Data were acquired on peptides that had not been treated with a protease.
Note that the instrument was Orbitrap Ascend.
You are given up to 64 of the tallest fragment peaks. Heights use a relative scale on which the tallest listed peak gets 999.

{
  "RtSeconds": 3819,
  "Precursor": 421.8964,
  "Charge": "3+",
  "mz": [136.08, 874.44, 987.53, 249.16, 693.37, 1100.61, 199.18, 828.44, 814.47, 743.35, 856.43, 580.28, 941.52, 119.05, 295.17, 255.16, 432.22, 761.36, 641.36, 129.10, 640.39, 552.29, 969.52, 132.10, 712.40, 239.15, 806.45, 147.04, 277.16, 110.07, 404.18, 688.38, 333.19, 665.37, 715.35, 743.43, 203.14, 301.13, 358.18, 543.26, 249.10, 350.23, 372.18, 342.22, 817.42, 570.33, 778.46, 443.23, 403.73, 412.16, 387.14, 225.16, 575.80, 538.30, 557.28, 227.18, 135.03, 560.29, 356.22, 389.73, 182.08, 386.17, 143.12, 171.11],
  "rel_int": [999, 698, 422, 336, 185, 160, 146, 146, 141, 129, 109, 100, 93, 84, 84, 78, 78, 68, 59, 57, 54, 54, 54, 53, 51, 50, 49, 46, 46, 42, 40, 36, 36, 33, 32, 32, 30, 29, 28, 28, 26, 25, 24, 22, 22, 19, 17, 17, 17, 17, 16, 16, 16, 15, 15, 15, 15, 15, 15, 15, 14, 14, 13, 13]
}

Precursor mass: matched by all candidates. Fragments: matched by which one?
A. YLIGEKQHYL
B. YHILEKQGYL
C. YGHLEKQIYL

Choice A, YLIGEKQHYL. Matched ions (b and y): 11 for A, 5 for B and 5 for C.

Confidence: near certain, 99%
Peak annotations:
| m/z | ion |
|---|---|
| 136.08 | immonium Y |
| 874.44 | y7 |
| 987.53 | y8 |
| 249.16 | a2 |
| 1100.61 | y9 |
| 199.18 | int LI-CO |
| 856.43 | y7-H2O |
| 941.52 | a8 |
| 295.17 | y2 |
| 432.22 | y3 |
| 969.52 | b8 |
| 132.10 | y1 |
| 277.16 | b2 |
| 110.07 | immonium H |
| 688.38 | y5 |
| 301.13 | int HY |
| 543.26 | y4-NH3 |
| 817.42 | y6 |
| 443.23 | int GEKQ |
| 557.28 | int KQHY |
| 227.18 | int LI |
| 560.29 | y4 |
| 143.12 | int IG-CO |
| 171.11 | int IG |